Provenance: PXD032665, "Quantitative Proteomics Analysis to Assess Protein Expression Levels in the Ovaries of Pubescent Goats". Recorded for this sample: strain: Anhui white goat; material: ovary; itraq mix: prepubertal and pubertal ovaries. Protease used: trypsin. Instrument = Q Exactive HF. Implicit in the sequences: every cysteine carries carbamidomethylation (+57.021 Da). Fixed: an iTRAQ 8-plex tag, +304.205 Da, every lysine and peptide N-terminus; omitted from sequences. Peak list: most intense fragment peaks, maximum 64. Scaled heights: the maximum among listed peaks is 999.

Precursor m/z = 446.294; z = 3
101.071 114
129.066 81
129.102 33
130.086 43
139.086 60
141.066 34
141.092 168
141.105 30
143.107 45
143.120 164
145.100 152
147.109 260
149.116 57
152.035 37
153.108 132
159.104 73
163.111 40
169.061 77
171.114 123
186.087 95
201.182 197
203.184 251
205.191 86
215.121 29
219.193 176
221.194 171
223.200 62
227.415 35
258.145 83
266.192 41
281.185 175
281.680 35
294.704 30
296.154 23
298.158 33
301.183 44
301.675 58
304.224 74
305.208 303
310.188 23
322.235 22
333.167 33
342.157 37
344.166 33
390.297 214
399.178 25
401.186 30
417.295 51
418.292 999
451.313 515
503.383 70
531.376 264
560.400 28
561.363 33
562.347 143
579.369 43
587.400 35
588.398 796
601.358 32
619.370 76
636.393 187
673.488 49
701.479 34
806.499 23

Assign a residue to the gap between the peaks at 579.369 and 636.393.
Gap 57.024: glycine (G), residue mass 57.021.

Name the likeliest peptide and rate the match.
LLGLGQK
Estimated probability: 0.99

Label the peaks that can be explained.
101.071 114 imm Q
129.066 81 ?
129.102 33 ?
130.086 43 ?
139.086 60 ?
141.066 34 ?
141.092 168 ?
141.105 30 ?
143.107 45 ?
143.120 164 ?
145.100 152 ?
147.109 260 ?
149.116 57 ?
152.035 37 ?
153.108 132 ?
159.104 73 ?
163.111 40 ?
169.061 77 ?
171.114 123 ?
186.087 95 internal GQ
201.182 197 ?
203.184 251 ?
205.191 86 ?
215.121 29 ?
219.193 176 ?
221.194 171 ?
223.200 62 ?
227.415 35 ?
258.145 83 ?
266.192 41 ?
281.185 175 ?
281.680 35 ?
294.704 30 ?
296.154 23 ?
298.158 33 ?
301.183 44 ?
301.675 58 ?
304.224 74 ?
305.208 303 tag ion
310.188 23 y3-NH3++
322.235 22 ?
333.167 33 ?
342.157 37 ?
344.166 33 ?
390.297 214 a1
399.178 25 ?
401.186 30 ?
417.295 51 ?
418.292 999 b1
451.313 515 y1
503.383 70 a2
531.376 264 b2
560.400 28 a3
561.363 33 y2-H2O
562.347 143 y2-NH3
579.369 43 y2
587.400 35 ?
588.398 796 b3
601.358 32 ?
619.370 76 y3-NH3
636.393 187 y3
673.488 49 a4
701.479 34 b4
806.499 23 y5